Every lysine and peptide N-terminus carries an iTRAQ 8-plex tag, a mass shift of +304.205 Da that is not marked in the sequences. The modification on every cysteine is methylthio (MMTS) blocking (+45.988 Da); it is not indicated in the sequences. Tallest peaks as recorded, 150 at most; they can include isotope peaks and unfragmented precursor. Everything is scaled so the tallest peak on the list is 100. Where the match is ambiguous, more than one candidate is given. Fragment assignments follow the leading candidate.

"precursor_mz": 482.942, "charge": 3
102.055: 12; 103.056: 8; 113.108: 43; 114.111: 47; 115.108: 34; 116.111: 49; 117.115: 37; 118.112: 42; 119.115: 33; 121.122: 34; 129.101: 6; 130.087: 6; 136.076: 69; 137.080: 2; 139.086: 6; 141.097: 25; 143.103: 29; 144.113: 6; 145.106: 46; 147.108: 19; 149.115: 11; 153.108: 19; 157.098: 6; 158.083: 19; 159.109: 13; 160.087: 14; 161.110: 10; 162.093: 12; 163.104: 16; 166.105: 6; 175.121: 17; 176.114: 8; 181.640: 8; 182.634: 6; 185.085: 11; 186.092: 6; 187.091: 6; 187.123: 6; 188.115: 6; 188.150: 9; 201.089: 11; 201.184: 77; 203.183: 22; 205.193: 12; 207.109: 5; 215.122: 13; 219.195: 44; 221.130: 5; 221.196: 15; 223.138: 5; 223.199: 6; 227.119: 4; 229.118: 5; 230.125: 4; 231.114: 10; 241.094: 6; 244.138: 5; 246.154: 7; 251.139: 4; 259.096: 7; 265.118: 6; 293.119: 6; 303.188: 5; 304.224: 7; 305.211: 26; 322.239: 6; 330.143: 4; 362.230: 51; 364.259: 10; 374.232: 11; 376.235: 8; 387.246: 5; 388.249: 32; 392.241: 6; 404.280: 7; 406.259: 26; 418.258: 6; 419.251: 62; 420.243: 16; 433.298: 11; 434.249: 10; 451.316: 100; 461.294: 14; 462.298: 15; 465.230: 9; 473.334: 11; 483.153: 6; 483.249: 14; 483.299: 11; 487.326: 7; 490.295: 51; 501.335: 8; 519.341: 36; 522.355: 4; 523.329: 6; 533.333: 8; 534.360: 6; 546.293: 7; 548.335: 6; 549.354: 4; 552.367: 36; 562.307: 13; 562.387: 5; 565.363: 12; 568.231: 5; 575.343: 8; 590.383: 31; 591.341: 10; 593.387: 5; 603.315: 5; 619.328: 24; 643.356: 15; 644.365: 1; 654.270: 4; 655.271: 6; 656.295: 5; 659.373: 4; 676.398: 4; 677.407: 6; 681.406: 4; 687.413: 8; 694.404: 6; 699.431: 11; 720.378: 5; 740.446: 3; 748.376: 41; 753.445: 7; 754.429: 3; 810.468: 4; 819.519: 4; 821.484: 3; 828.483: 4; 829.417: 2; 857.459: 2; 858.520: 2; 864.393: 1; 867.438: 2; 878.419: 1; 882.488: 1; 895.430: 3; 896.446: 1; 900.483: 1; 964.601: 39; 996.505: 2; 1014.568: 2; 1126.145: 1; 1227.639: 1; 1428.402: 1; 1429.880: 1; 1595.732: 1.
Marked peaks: 451.316 y1, 552.367 y2, 699.431 y3, 828.483 y4, 419.251 b1, 490.295 b2, 619.328 b3, 748.376 b4, 895.430 b5, 996.505 b6, 534.360 y2-H2O, 810.468 y4-H2O, 878.419 b5-NH3, 462.298 a2, 591.341 a3, 720.378 a4, 102.055 E immonium, 305.211 cleaved tag, 113.108 reporter ion, 114.111 reporter ion, 115.108 reporter ion, 116.111 reporter ion, 117.115 reporter ion, 118.112 reporter ion, 119.115 reporter ion, 121.122 reporter ion
Ranking:
1) NAEEFTK: very high
PTMs: only the fixed ones | Formula: C50[13C]14H103N15[15N]2O20 | Intensity explained: 36% | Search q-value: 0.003 | Precursor neutral mass: 1445.804 Da | Order not shown by the fragments: none

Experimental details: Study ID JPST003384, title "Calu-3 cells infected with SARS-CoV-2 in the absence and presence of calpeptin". The sample material stems from Homo sapiens. Conditions of this sample: strain: Calu-3; material: cells. Protease: trypsin. Measurements were performed with TripleTOF 5600 as the instrument.